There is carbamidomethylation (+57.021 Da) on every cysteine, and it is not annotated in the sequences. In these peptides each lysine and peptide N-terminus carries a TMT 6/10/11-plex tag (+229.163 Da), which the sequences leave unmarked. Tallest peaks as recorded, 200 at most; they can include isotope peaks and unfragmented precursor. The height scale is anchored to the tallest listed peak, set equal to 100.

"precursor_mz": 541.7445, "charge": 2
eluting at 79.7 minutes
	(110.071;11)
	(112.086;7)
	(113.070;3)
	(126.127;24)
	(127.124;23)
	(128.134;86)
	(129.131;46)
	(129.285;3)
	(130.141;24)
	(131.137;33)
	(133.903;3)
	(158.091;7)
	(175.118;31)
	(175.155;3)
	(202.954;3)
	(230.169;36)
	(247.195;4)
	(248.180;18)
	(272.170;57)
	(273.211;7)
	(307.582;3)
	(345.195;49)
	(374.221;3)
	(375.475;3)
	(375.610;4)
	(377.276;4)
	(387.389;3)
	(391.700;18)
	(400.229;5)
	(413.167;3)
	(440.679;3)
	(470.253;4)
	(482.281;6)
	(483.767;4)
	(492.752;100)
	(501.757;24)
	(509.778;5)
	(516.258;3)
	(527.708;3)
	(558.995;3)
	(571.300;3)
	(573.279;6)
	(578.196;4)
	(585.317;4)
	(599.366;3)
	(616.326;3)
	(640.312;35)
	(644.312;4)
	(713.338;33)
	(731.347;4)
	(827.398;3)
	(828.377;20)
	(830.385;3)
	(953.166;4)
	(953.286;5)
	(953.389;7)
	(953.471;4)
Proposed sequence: DGGGGAS[+79.9663]PR
Conf.: 99%
Modifications: phosphorylation on S7
Molecular formula: C37[13C]4H69N13[15N]O18P
Explained intensity: 74%
Backbone bonds with an ion: 6 of 8
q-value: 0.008
Protein match: RING-type domain-containing protein (CHLRE_06g278187v5, A0A2K3DP53)
Location: 1400-1408
Species: Chlamydomonas reinhardtii
Residues whose order the peaks leave open: none
Peak assignments: 112.086 immonium R-NH3, 126.127 reporter, 127.124 reporter, 128.134 reporter, 129.131 reporter, 130.141 reporter, 131.137 reporter, 158.091 y1-NH3+, 175.118 y1+, 230.169 whole tag, 272.170 y2+, 345.195 b1+, 374.221 a2+, 492.752 precursor-H3PO4++, 516.258 b4+, 573.279 b5+, 616.326 a6+, 640.312 y8-H3PO4+, 644.312 b6+, 713.338 b7-H3PO4+

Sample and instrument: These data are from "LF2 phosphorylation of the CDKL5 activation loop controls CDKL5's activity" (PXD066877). Origin (species): Chlamydomonas reinhardtii. Sample conditions: method: TMT 6-plex, Q Exactive Plus. Proteins were proteolysed with trypsin. The data were collected using HCD fragmentation.